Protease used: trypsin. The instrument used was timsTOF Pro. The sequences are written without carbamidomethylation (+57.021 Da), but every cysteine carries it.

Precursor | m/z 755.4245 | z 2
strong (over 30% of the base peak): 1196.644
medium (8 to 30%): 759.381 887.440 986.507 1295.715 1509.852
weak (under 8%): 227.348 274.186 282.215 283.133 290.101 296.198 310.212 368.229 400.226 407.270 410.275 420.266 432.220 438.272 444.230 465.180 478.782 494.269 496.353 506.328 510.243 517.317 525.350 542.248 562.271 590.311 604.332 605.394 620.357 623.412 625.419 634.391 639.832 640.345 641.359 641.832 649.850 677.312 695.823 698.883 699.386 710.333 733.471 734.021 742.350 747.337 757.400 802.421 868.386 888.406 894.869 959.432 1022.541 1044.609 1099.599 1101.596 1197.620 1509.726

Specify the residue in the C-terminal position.
Arginine, written R.

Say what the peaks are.
296.20	b3-H2O
310.21	int VPL
432.22	y4
438.27	int PLVQ
506.33	b5-H2O
590.31	y11-NH3++
623.41	b6
634.39	int PLVQPV
698.88	y13++
699.39	y13++ isotope
742.35	y7-NH3
759.38	y7
887.44	y8
986.51	y9
1099.60	y10
1196.64	y11
1295.72	y12
1509.85	precursor

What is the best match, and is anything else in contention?
ITVPLVQPVMAADR (confident, 99%)

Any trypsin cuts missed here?
Count: 0.

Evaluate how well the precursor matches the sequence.
The theoretical value, m/z 755.4265, yields a relative error of -2.7 ppm.

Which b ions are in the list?
b6.